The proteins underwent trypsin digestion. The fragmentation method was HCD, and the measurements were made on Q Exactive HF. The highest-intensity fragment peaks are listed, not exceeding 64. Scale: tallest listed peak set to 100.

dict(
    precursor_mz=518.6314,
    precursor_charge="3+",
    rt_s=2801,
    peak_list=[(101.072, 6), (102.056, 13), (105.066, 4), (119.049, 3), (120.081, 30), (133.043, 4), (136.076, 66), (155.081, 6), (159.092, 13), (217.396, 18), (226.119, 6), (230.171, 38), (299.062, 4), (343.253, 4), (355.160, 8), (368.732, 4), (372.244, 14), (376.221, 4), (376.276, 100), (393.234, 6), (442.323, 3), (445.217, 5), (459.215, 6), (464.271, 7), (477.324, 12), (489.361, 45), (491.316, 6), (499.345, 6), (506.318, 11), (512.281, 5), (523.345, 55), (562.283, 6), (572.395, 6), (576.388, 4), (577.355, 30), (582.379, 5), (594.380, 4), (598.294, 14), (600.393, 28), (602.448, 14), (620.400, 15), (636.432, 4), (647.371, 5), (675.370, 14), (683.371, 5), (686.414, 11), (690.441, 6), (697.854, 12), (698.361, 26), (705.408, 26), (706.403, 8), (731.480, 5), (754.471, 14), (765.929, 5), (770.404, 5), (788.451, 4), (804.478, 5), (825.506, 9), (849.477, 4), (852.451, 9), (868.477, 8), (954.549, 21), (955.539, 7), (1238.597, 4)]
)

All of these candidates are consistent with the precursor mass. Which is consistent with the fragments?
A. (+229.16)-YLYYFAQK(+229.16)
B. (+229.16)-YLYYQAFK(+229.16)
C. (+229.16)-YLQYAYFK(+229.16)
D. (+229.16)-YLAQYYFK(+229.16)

(D)

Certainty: firm, 99%
Annotated peaks: 376.276 is y1, 136.076 is imm(Y), 523.345 is y2, 230.171 is intact tag, 120.081 is imm(F), 577.355 is b3, 705.408 is b4, 506.318 is b2, 686.414 is y3, 868.477 is b5, 101.072 is imm(Q), 393.234 is b1, 849.477 is y4
Likely also present: (+229.16)-LVGTPGAELLK(+229.16) [z=3] - 442.323 is b2, 489.361 is y2, 499.345 is b3, 600.393 is b4, 602.448 is y3, 754.471 is b6, 825.506 is b7, 954.549 is b8